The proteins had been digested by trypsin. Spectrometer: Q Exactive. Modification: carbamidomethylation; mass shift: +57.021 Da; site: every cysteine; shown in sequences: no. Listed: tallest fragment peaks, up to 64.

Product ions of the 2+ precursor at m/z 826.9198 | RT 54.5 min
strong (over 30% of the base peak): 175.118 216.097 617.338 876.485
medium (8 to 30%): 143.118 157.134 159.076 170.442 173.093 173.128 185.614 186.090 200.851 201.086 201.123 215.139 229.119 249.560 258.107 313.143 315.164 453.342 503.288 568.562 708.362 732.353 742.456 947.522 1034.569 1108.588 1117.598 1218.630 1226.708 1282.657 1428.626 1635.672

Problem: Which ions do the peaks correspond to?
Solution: 175.118 y1 | 503.288 y4 | 876.485 y7 | 947.522 y8 | 1034.569 y9 | 1282.657 y11 | 201.086 b2 | 258.107 b3 | 1117.598 y10-CH4SO | 173.093 a2

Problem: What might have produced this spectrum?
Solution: AEGITM(+15.99)SAPYLSQLR
Posterior probability: 0.99

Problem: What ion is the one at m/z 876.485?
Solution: m/z 876.485, ion y7, the last 7 residues (PYLSQLR), charge 1+.

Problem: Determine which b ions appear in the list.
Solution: b2 and b3.